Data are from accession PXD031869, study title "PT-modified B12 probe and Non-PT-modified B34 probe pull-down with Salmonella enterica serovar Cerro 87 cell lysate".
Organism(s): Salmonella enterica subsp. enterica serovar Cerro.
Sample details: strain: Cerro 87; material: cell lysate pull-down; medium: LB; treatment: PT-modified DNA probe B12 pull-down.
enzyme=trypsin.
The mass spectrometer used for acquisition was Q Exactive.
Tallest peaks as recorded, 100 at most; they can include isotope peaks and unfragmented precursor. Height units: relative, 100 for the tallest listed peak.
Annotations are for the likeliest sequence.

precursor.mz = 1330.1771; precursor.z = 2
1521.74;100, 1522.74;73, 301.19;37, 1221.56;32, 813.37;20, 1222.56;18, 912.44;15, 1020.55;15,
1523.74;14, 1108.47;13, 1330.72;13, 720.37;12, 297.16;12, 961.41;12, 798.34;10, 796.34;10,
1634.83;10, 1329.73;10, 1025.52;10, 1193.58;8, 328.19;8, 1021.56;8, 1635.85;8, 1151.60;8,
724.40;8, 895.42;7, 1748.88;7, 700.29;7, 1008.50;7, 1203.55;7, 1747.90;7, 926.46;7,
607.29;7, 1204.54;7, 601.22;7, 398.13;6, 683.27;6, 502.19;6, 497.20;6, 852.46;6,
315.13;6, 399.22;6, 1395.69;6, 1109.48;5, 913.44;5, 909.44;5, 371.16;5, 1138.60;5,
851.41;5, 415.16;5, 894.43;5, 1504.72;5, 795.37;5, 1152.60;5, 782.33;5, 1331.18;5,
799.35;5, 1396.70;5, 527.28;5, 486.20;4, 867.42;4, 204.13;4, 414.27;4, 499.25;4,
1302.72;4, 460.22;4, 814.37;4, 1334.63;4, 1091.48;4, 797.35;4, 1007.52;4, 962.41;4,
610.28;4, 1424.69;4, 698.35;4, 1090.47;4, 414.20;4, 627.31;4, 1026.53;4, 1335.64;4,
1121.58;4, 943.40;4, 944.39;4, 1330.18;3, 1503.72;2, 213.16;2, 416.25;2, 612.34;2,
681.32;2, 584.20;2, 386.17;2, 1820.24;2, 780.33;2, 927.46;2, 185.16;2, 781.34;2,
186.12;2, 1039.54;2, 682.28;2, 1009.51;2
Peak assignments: 185.16 a2; 186.12 y2-H2O; 204.13 y2; 213.16 b2; 297.16 internal PAQ; 301.19 y3; 315.13 internal DAQ; 328.19 b3; 371.16 internal PGTD; 386.17 internal GNDV; 399.22 b4; 414.20 internal VDAQ; 414.27 y4; 415.16 internal QGND; 460.22 internal PAQY; 527.28 b5; 607.29 internal PAQYF; 681.32 b7-NH3; 698.35 b7; 720.37 internal PAQYFL; 724.40 y6; 795.37 b8-H2O; 796.34 b8-NH3; 797.35 b8-NH3+i; 813.37 b8; 814.37 b8+i; 852.46 y7; 894.43 b9-H2O; 895.42 b9-NH3; 912.44 b9; 913.44 b9+i; 1007.52 b10-H2O; 1008.50 b10-NH3; 1009.51 b10-NH3+i; 1020.55 y9; 1021.56 y9+i; 1025.52 b10; 1026.53 b10+i; 1121.58 b11-NH3; 1138.60 b11; 1151.60 y10; 1152.60 y10+i; 1330.18 precursor²⁺; 1424.69 y13; 1503.72 y14-H2O; 1504.72 y14-NH3; 1521.74 y14; 1522.74 y14+i; 1523.74 y14+2i; 1634.83 y15; 1747.90 y16
Ranking:
* IVDAQGNDVLIPGTDMPAQYFLPGK, probability 99%
Modified residues: none
Bonds covered: 17 of 24
Residues whose order the peaks leave open: I1-V2, G6-N7, G13-D15, P17-A18, Y20-F21, G24-K25